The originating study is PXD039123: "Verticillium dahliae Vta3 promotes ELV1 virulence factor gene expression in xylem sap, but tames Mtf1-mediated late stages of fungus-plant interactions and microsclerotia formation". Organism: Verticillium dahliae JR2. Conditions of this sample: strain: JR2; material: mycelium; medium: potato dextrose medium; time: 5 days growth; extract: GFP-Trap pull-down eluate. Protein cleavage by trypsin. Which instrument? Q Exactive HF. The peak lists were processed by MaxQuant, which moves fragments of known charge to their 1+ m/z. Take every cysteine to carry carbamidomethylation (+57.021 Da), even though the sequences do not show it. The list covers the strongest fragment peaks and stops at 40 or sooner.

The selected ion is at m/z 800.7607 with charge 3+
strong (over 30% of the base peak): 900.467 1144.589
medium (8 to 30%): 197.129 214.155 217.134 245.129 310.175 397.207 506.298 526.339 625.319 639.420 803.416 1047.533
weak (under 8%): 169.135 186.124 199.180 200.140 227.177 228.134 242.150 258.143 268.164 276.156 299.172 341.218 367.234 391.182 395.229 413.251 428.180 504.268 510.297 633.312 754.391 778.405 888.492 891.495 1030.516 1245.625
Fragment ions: 186.124: b2; 199.180: int(IL-CO); 200.140: int(NI-CO); 217.134: int(PF-CO); 227.177: int(IL); 228.134: int(NI); 245.129: int(PF); 258.143: y2-H2O; 268.164: int(PGL); 276.156: y2; 341.218: int(NIL); 391.182: y3; 397.207: int(PGLE); 413.251: b4; 504.268: y4; 526.339: b5; 625.319: int(PGLEID); 633.312: y5; 639.420: b6; 803.416: y7; 900.467: y8; 1030.516: y9-NH3; 1047.533: y9; 1144.589: y10; 1245.625: y11
Leading candidate: GKNILIATGSEATPFPGLEIDEK
Confidence: 0.99
PTMs: none | Elemental formula: C107H174N26O36 | Calculated mass: 2399.2584 Da | Error: +0.8 ppm | Explained intensity: 79% | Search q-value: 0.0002 | Protein match: Dihydrolipoyl dehydrogenase (BJF96_g10033, A0A2J8D0L6) | Position in protein: 177-199 | Organism: Verticillium dahliae | Stretches of unproven order: G1-K2, N3-I4, A7-A12, G17-L18, E22-K23